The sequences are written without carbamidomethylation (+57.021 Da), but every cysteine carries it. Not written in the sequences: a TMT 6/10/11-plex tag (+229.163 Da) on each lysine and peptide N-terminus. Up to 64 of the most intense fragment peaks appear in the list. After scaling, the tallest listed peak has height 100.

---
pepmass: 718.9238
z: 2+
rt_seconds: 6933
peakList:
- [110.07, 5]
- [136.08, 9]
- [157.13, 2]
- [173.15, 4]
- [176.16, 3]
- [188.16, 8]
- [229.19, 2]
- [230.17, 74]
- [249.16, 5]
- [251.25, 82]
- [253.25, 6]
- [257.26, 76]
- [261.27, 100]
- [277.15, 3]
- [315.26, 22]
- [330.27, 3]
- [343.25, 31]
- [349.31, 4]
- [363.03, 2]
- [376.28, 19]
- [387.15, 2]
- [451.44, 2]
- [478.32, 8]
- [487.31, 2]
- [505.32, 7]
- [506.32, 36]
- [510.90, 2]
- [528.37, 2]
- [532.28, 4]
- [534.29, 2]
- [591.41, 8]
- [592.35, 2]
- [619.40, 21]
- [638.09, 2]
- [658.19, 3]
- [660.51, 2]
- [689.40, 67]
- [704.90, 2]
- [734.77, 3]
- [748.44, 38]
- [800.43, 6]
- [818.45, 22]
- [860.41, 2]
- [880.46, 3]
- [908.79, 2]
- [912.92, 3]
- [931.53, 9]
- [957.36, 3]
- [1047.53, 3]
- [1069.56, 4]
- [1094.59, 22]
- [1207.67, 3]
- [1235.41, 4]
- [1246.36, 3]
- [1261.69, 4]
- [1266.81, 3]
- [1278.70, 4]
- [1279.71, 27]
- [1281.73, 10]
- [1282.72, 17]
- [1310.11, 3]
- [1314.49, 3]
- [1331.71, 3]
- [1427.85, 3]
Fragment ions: 136.08 (imm. Y); 230.17 (intact tag); 315.26 (a1); 343.25 (b1); 376.28 (y1); 478.32 (a2); 487.31 (y2-H2O); 505.32 (y2); 506.32 (b2); 591.41 (a3); 592.35 (y3); 619.40 (b3); 689.40 (y4); 748.44 (b4); 800.43 (y5-H2O); 818.45 (y5); 931.53 (y6); 1094.59 (y7)
Possible identities:
1) LYLEPSEK: near certain, 99%
Modifications: only the fixed ones | Elemental formula: C61[13C]8H111N11[15N]2O19 | Monoisotopic mass: 1435.8328 Da | Error: +0.2 ppm | From protein: Cytoplasmic FMR1-interacting protein (MGAL_10B046681, A0A8B6F6V7)

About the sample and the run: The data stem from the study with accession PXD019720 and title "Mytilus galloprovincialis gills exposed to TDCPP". Taxon: Mytilus galloprovincialis. Sample conditions: run type: fraction series; material: gills; mixed conditions: control, solvent control (acetone) and TDCPP 10 µg/L at 7 and 28 days; extract: high pH reversed-phase peptide fraction; fraction: fraction 4. The digest was prepared with trypsin. Spectra were acquired on LTQ Orbitrap Elite.